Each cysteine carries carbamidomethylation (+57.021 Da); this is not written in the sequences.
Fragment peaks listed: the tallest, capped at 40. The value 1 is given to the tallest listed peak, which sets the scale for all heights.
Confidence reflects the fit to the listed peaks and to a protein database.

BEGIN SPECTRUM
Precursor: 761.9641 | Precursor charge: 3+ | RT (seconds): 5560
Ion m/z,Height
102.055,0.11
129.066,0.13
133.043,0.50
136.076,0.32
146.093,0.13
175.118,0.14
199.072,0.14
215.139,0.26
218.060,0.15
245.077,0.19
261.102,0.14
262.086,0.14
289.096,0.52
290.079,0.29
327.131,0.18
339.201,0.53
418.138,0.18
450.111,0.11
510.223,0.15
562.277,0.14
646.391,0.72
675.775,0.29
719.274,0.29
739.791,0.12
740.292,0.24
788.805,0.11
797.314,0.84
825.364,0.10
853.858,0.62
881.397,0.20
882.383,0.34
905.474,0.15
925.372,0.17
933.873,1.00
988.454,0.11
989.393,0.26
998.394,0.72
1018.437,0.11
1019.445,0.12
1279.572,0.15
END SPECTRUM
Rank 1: AGCECLNESDEHGFDN(+0.98)CLR
Certainty: secure
Not ruled out: n/a
Molecular formula: C89H134N28O37S3; Calculated monoisotopic mass: 2282.8627 Da; Mass error: +3.4 ppm; Explained intensity: 71%; Protein: Thioredoxin-like protein 1 (TXNL1, O43396); Protein's organism: Homo sapiens; Measured neutral mass: 2282.870 Da
Labelled peaks: 933.873: y15 2+ | 797.314: y13 2+ | 998.394: y16 2+ | 853.858: y14 2+ | 289.096: b3 | 133.043: immonium C(cam) | 882.383: y7 | 290.079: int. CE | 719.274: y17 3+ | 675.775: y11 2+ | 989.393: y16-H2O 2+ | 740.292: y12 2+ | 245.077: int. DE | 418.138: b4 | 925.372: y15-NH3 2+ | 218.060: int. GC | 510.223: y8 2+ | 175.118: y1 | 262.086: int. CE-CO | 261.102: a3 | 129.066: b2 | 1019.445: y8 | 102.055: immonium E | 450.111: int. CEC | 788.805: y13-NH3 2+ | 825.364: y6

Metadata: The sample material stems from Homo sapiens. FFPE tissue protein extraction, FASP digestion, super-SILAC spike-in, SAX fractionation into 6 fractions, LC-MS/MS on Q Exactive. Experimental condition: material: FFPE prostate tissue; extract: whole cell protein extract; method: super-SILAC spike-in, SAX fractionation, Q Exactive. Enzyme used for proteolysis: trypsin. Dissociation method: HCD.